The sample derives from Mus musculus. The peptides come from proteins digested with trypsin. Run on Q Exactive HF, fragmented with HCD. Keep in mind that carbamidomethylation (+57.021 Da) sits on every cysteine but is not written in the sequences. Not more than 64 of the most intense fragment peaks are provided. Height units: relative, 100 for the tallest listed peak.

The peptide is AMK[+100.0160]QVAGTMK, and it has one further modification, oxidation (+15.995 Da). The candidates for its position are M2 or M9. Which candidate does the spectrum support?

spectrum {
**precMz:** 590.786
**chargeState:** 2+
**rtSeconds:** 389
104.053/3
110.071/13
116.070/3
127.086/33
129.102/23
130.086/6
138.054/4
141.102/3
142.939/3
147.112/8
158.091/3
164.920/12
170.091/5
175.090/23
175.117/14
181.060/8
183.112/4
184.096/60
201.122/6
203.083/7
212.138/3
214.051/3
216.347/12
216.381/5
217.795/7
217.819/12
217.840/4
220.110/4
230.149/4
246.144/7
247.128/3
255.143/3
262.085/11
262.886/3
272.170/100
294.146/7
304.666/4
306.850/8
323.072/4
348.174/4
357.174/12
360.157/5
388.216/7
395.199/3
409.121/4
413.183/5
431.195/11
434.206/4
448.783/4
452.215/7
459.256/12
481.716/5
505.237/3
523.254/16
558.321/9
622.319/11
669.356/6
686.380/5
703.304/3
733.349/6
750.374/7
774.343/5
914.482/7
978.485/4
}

A modification at M9 accounts for b3 at 431.195, y5 at 523.254 and y6 at 622.319, whereas one at M2 does not. The peptide is AMK[+100.0160]QVAGTM[+15.9949]K; the site is M9.

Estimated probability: 0.99
Fragment annotation:
147.112 → y1
294.146 → y2
395.199 → y3
452.215 → y4
523.254 → y5
622.319 → y6
750.374 → y7
978.485 → y8
203.083 → b2
431.195 → b3
129.102 → y1-H2O
130.086 → y1-NH3
230.149 → y2-CH4SO
388.216 → y4-CH4SO
434.206 → y4-H2O
459.256 → y5-CH4SO
505.237 → y5-H2O
558.321 → y6-CH4SO
686.380 → y7-CH4SO
733.349 → y7-NH3
413.183 → b3-H2O
175.090 → a2
104.053 → M immonium